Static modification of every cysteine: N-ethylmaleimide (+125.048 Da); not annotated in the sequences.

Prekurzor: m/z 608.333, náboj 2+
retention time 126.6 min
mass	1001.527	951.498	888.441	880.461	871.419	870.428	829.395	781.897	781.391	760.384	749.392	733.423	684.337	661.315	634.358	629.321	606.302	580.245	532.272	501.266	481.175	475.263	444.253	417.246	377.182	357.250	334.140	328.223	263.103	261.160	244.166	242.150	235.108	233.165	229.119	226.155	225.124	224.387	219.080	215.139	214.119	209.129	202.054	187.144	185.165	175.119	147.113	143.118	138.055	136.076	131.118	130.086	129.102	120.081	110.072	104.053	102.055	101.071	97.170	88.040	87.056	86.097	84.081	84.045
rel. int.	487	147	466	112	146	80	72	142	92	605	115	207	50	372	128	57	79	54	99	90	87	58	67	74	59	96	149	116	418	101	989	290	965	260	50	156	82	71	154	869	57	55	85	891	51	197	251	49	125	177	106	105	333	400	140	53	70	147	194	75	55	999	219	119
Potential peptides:
1. TLLQVEDIER (prob. 99%)
Modifications: none; Theoretical neutral mass: 1214.6507 Da; Bonds covered: 7 of 9; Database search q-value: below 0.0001
Peak identities: 86.097 immonium L/I, 187.144 a2, 215.139 b2, 760.384 y6, 1001.527 y8, 888.441 y7, 661.315 y5, 242.150 int(LQ), 175.119 y1, 101.071 immonium Q, 871.419 y7-NH3, 84.045 immonium E-H2O, 328.223 b3, 532.272 y4, 501.266 y8++, 870.428 y7-H2O, 88.040 immonium D, 417.246 y3, 102.055 immonium E, 229.119 int(VE)
Looks chimeric with: DFAM(ox)VNYIPK [z=2] - 147.113 y1, 244.166 y2, 263.103 b2, 334.140 b3, 357.250 y3, 481.175 b4, 580.245 b5, 634.358 y5, 733.423 y6, 880.461 y7, 951.498 y8

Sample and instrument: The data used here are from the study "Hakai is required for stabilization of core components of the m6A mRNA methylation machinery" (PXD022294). Organism: Drosophila melanogaster. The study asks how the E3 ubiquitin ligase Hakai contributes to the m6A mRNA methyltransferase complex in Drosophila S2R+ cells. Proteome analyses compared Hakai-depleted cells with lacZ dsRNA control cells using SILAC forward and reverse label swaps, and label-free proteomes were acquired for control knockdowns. Sample conditions: strain: S2R+; material: cells; genotype: control knockdown (lacZ dsRNA). The sample was digested using trypsin. Tandem mass spectra were obtained on Q Exactive Plus by means of HCD fragmentation.